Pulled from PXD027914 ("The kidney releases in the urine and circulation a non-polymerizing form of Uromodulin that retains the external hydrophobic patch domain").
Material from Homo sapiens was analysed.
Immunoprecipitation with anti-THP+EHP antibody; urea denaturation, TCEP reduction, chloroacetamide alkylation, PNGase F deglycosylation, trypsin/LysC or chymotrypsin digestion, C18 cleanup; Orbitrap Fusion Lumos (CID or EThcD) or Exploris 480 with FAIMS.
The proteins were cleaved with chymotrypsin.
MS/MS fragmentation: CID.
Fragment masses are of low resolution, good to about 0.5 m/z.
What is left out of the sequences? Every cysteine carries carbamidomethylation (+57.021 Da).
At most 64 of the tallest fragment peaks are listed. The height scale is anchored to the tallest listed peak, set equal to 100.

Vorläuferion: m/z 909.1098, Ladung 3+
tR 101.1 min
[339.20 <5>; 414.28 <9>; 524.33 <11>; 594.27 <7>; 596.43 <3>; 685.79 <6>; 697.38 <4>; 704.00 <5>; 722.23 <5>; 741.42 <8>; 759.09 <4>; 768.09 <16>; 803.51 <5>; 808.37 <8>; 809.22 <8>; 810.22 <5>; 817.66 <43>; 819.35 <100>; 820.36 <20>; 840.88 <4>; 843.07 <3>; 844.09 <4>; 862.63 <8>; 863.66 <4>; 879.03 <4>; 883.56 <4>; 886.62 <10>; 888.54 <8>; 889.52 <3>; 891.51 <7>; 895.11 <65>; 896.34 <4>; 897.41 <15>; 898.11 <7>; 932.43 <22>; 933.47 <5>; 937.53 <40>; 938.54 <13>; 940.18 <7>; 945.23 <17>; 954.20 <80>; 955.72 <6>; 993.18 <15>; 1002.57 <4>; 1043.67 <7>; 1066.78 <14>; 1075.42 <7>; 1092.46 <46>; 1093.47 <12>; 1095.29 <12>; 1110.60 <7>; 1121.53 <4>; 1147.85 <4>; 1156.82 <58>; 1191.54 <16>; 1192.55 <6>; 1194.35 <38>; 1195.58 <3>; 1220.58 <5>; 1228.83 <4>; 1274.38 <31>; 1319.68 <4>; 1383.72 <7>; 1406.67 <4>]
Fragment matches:
819.35	y7
954.20	b17(2+)
895.11	y16(2+)
1156.82	y21(2+)
1092.46	y9
817.66	b15(2+)
937.53	b8
1194.35	b22(2+)
1274.38	b23(2+)
932.43	y8
820.36	y7 13C
945.23	b17-18(2+)
1191.54	y10
768.09	b14(2+)
993.18	y18(2+)
897.41	b16(2+)
1066.78	b19(2+)
938.54	b8 13C
1093.47	y9 13C
1095.29	b20(2+)
414.28	b3
741.42	b6
888.54	b16-18(2+)
594.27	y5
1043.67	y19(2+)
1075.42	y9-17
1192.55	y10 13C
722.23	y6
933.47	y8 13C
704.00	b13(2+)
339.20	y2
1406.67	b13
1319.68	y11
1002.57	b18(2+)
596.43	y10(2+)
Best match: KWVPETPVPGSDLQVCLPKGPTCC [secure, 98%]
Modified residues: only the fixed ones; Matched intensity: 83%; Cleavages seen: 14 of 23; Protein: Glypican-3 (GPC3, P51654); Protein positions: 50-73; Species: Homo sapiens; Order taken from the database: K1-V3, P4-E5, P7-V8, P9-L13, P21-T22